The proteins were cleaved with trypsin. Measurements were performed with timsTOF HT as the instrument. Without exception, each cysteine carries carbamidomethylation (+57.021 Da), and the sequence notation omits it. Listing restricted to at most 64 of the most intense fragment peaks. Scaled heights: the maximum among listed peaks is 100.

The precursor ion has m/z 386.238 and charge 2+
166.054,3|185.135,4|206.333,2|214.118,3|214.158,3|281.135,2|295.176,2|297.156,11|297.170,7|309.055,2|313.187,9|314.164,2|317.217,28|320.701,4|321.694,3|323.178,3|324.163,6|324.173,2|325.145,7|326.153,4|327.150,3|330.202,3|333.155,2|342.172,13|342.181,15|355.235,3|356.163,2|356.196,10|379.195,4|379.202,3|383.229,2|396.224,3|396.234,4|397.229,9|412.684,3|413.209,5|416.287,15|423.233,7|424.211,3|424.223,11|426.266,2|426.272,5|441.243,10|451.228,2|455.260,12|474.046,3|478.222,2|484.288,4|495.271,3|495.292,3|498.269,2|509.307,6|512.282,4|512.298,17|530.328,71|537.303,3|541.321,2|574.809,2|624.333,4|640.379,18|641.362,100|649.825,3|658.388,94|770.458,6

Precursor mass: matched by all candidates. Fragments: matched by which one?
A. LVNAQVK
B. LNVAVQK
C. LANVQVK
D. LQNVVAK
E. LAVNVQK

Choice D (LQNVVAK).

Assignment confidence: 0.95
Peak assignments:
214.118  internal-NV
214.158  a2
313.187  internal-NVV
317.217  y3
356.196  b3
416.287  y4
441.243  internal-QNVV
455.260  b4
530.328  y5
537.303  b5-NH3
641.362  y6-NH3
658.388  y6